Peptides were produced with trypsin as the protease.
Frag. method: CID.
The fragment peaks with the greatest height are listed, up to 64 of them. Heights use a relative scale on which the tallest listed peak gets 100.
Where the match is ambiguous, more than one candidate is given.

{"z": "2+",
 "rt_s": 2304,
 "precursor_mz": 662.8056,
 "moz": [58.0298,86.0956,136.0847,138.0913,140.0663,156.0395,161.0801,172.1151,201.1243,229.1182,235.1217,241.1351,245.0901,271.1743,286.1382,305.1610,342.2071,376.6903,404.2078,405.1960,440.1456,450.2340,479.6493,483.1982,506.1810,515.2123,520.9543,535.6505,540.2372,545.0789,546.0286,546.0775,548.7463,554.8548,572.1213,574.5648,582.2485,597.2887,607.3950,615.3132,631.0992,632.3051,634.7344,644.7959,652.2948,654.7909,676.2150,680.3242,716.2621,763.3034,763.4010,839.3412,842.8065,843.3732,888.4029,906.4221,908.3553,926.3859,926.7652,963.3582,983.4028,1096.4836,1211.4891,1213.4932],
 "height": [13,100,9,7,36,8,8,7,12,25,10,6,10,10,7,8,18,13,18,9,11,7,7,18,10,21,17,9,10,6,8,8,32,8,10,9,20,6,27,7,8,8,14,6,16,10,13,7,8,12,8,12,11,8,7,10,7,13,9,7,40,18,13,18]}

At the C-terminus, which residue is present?
R = arginine.

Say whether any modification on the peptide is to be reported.
No, there is none to report.

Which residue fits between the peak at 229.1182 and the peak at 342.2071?
Subtraction gives 113.0889, which matches the residue mass of leucine or isoleucine (L/I) (113.0841).

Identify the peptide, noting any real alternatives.
IDLGSEQYDER (prob. 0.99)

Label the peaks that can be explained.
86.0956 [imm. L/I] | 201.1243 [a(2)] | 229.1182 [b(2)] | 286.1382 [int. DLG] | 342.2071 [b(3)] | 483.1982 [y(8)-H2O++] | 540.2372 [y(9)-NH3++] | 548.7463 [y(9)++] | 582.2485 [y(4)] | 597.2887 [b(6)-H2O] | 839.3412 [y(6)] | 888.4029 [b(8)-H2O] | 906.4221 [b(8)] | 926.3859 [y(7)] | 983.4028 [y(8)] | 1096.4836 [y(9)]

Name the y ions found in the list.
y4, y6, y7, y8 and y9.

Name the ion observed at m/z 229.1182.
That peak, m/z 229.1182, is b(2): the first 2 residues (ID), charge 1+.